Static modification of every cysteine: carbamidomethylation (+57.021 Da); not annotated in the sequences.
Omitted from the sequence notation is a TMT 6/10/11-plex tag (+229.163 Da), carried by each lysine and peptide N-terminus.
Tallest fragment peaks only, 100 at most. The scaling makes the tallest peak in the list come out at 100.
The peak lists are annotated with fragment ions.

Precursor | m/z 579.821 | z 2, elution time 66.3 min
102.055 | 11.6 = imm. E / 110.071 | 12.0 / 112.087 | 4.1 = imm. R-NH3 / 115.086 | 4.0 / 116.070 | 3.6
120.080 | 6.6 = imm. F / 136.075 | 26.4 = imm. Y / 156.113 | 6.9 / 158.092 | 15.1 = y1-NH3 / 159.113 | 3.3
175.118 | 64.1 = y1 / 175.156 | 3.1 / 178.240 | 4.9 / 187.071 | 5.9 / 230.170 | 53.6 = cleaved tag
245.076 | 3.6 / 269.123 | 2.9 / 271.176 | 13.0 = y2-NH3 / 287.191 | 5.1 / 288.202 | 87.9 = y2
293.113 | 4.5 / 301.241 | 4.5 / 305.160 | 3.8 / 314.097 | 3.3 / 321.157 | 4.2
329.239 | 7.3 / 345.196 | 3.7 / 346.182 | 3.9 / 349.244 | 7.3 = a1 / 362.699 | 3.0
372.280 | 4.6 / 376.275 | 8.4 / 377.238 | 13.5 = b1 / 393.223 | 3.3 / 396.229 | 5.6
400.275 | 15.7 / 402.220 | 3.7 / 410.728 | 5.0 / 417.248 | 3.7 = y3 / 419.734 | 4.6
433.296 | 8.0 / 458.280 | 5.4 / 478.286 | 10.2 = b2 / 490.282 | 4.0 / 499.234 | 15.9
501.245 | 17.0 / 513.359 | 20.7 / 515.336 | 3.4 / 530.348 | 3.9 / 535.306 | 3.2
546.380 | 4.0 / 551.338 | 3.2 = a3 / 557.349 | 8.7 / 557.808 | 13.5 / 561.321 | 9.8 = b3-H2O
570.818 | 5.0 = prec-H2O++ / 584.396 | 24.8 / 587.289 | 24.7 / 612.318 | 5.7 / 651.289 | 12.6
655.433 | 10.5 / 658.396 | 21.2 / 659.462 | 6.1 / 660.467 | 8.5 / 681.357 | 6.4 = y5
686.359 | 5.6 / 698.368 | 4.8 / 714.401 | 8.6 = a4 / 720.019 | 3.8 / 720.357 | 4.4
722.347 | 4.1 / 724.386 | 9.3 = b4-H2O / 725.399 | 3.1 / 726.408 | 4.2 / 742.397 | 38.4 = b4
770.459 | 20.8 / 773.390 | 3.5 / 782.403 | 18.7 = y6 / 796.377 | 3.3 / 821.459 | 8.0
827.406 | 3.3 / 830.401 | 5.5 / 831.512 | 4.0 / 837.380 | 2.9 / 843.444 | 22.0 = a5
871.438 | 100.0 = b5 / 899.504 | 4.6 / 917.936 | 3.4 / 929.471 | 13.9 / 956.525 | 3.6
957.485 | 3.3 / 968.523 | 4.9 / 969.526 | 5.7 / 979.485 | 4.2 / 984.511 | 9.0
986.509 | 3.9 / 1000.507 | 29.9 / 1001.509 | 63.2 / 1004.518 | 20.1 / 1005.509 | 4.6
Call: FTTYEIR
Confidence: 85%
Competing matches: other, probability 15%
Modified residues: only the fixed ones; Formula: C51[13C]4H84N11[15N]O15; Calculated mass: 1157.6284 Da; Share of listed intensity explained: 46%; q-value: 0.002; Measured neutral mass: 1157.627 Da; Residues whose order the peaks leave open: T3-Y4

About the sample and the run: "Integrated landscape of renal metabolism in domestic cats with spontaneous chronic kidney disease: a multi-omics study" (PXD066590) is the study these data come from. The sample is from Felis catus. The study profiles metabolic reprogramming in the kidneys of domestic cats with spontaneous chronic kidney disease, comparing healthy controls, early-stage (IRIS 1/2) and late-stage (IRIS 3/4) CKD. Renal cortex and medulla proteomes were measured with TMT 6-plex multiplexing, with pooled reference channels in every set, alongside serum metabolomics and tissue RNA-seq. Recorded for this sample: material: kidney cortex. Peptides were produced with trypsin as the protease. Mass spectrometer used: Orbitrap Fusion Lumos.